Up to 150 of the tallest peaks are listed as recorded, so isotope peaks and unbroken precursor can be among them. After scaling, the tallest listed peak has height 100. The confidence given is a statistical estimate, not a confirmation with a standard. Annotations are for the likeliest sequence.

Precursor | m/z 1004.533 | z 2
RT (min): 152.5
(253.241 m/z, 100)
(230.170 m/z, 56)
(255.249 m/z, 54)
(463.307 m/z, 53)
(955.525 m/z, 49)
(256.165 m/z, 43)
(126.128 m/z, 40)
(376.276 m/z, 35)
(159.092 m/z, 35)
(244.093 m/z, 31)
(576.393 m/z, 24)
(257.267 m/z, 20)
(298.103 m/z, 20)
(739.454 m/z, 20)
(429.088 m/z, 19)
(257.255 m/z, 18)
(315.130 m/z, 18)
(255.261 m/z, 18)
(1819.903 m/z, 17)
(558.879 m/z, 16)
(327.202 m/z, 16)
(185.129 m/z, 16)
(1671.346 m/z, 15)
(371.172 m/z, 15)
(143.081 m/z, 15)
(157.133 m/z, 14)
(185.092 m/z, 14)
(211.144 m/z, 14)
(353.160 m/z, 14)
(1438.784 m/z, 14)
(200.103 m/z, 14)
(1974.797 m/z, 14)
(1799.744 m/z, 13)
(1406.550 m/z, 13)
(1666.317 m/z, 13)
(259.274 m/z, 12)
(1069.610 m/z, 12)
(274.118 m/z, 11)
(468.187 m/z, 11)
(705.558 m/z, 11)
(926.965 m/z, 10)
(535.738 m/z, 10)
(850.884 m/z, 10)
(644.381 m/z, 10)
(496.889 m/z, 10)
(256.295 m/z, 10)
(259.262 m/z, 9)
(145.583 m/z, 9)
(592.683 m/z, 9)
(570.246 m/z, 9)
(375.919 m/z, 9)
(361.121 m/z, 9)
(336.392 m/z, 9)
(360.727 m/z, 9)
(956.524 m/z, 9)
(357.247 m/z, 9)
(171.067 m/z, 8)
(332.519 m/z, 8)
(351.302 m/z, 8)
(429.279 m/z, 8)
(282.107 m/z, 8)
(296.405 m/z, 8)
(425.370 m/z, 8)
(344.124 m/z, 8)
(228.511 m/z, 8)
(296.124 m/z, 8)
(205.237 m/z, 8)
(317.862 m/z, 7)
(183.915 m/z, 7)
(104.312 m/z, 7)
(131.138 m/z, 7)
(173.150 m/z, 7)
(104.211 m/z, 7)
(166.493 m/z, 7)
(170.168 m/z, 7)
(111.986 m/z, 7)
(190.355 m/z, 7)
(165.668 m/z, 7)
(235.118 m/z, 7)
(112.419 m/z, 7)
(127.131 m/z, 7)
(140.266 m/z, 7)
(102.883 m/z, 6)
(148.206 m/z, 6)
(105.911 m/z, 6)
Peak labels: 126.128 reporter ion, 127.131 reporter ion, 131.138 reporter ion, 143.081 b2, 159.092 W immonium, 230.170 cleaved tag, 256.165 b3, 315.130 internal-AQD, 327.202 b4, 353.160 internal-PSW-H2O, 371.172 internal-PSW, 376.276 y1, 463.307 y2, 576.393 y3, 739.454 y4, 955.525 y6, 956.524 y6 iso1, 1438.784 y10
ID: AALAQDPSWISEYISK[+229.1629]
Estimated probability: 99%
Formula: C89[13C]4H143N20[15N]O28; Intensity explained: 36%; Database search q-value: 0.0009; Source protein: Nipsnap homolog 3A (C. elegans) (A0A3Q2DSA3); Location: 103-118; Protein's organism: Cyprinodon variegatus; Precursor neutral mass: 2007.051 Da; Stretches of unproven order: Q5-D6, P7-I10, S11-E12

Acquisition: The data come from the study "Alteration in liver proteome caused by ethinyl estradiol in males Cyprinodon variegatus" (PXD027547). The sample comes from Cyprinodon variegatus. The sample: run type: fraction series; material: liver; sex: male; TMT mix: 5 ethinyl estradiol 100 ng/L pools and 5 solvent control (DMSO) pools; time: 7 days exposure. Proteins were cut into peptides with trypsin. The spectra were recorded on LTQ Orbitrap Elite.